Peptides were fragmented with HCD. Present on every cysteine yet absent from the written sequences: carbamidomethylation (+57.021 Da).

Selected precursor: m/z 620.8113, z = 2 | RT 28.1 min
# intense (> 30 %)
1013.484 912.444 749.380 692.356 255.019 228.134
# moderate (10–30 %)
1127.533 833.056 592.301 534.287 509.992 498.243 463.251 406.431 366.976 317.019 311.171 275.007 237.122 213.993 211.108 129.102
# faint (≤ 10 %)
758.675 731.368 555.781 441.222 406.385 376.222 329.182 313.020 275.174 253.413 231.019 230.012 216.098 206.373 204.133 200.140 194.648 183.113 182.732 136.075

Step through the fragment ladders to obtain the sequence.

Neutral precursor mass: 1239.608 Da, from m/z 620.8113 at charge 2+.

We read the y series from the C-terminus, starting from water plus a proton (19.018):
y2 204.133: +185.115 = a mass that would fit G + K
y3 275.174: +71.041 = A
y4 376.222: +101.048 = T
y5 463.251: +87.029 = S
y6 534.287: +71.036 = A
y8 692.356: +158.069 = a mass that would fit A + S, or G + T
y9 749.380: +57.024 = G
y10 912.444: +163.064 = Y
y11 1013.484: +101.040 = T
y12 1127.533: +114.049 = N
Intact peptide (MH+) less the final y ion: 113.08 = L/I

b-ion ladder, read starting at the N-terminus, from a single proton (1.007):
b2 228.134: +227.127 = a mass that would fit A + R, or L/I + N, or Q + V
b3 329.182: +101.048 = T

These singly charged ions give only part of the sequence: LNTYG<gap 158.069>ASTA<gap 185.115>. L is written for L/I.

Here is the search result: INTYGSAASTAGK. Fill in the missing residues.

- SA: calculated 158.069, observed 158.069
- GK: calculated 185.116, observed 185.115
Peptide mass: 1239.610 Da (calculated).

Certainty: confident, 99%
Peak annotations: 129.10 y1-H2O | 136.08 imm(Y) | 200.14 a2 | 204.13 y2 | 211.11 b2-NH3 | 216.10 NT internal | 228.13 b2 | 275.17 y3 | 311.17 b3-H2O | 329.18 b3 | 376.22 y4 | 463.25 y5 | 498.24 y11-H2O++ | 534.29 y6 | 692.36 y8 | 731.37 y9-H2O | 749.38 y9 | 912.44 y10 | 1013.48 y11 | 1127.53 y12